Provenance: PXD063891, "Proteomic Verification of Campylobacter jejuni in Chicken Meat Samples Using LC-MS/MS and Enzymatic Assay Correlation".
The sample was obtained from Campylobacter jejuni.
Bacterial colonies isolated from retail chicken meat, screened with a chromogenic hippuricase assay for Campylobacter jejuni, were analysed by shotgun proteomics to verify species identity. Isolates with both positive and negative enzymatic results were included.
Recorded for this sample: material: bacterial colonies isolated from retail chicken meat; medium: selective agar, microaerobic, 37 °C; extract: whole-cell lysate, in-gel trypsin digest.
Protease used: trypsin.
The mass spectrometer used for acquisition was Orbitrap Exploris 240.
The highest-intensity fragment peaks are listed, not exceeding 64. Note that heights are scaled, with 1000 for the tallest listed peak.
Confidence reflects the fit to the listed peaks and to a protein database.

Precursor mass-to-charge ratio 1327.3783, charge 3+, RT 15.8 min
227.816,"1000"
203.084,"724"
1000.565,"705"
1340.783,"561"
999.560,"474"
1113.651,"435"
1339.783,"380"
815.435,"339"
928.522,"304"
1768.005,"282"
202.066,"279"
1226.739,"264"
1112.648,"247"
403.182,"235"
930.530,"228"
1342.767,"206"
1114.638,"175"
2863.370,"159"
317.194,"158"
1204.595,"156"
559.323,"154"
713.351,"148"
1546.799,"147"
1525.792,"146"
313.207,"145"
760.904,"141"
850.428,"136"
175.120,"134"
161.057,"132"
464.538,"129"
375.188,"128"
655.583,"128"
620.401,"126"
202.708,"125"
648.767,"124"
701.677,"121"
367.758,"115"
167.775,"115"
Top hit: TSDVITQSEEIKNVTGIIGDIADQINLLALNAAIEAAR
Confidence: 0.60
Fragment matches: 175.120: y1 | 317.194: y3 | 559.323: y5 | 815.435: y8 | 928.522: y9 | 999.560: y10 | 1112.648: y11 | 1339.783: y13 | 403.182: b4 | 375.188: a4 | 1340.783: y13 M+1